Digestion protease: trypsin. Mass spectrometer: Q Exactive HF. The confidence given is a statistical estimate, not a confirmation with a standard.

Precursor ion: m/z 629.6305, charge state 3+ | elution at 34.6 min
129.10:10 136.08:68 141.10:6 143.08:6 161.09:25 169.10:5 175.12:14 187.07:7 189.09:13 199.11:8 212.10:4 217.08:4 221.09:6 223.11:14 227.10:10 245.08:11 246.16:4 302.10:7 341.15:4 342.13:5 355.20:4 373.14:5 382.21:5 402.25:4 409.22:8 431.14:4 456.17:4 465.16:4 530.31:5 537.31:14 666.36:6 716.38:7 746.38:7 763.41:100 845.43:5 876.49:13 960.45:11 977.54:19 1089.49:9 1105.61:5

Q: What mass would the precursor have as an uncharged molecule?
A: 1885.870 Da, which is the difference m/z − 1.00728 multiplied by 3.

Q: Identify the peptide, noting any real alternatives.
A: TSYGEDEQTIPEKYAR
Confidence: very strong, 99%

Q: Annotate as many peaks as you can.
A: 763.41 is y6, 136.08 is Y immonium, 161.09 is a2, 977.54 is y8, 175.12 is y1, 537.31 is y4, 876.49 is y7, 189.09 is b2, 245.08 is internal ED, 227.10 is internal PE, 409.22 is y3, 199.11 is internal PE-28, 187.07 is internal GE, 746.38 is y6-17, 302.10 is internal GED, 666.36 is y5, 221.09 is internal YG, 382.21 is y6^2, 373.14 is internal DEQ, 465.16 is internal YGED, 431.14 is internal GEDE, 246.16 is y2, 217.08 is internal ED-28, 355.20 is internal PEK